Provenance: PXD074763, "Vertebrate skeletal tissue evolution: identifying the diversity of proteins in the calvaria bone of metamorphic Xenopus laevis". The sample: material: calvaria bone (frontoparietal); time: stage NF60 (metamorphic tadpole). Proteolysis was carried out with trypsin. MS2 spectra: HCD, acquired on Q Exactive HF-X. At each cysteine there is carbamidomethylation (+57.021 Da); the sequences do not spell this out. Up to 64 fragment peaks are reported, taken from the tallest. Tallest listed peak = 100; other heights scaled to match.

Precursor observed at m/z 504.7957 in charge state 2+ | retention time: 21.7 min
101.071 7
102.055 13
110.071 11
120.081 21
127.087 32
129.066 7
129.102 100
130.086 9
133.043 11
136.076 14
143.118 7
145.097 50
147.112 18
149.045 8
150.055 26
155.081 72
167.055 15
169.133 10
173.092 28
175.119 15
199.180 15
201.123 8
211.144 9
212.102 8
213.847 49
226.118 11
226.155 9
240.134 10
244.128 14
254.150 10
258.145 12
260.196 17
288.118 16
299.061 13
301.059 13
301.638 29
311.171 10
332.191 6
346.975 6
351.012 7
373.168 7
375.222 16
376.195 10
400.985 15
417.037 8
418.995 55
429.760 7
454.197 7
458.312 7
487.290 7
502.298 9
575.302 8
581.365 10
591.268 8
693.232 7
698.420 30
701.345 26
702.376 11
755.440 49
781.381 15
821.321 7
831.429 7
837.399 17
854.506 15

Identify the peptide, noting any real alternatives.
GPVGPVGLQGK, 0.98

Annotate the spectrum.
101.071 (Q immonium) | 127.087 (a2) | 129.102 (y1-H2O) | 130.086 (y1-NH3) | 147.112 (y1) | 155.081 (b2) | 226.155 (a3) | 254.150 (b3) | 311.171 (b4) | 332.191 (y3) | 502.298 (y5) | 698.420 (y7) | 755.440 (y8) | 854.506 (y9)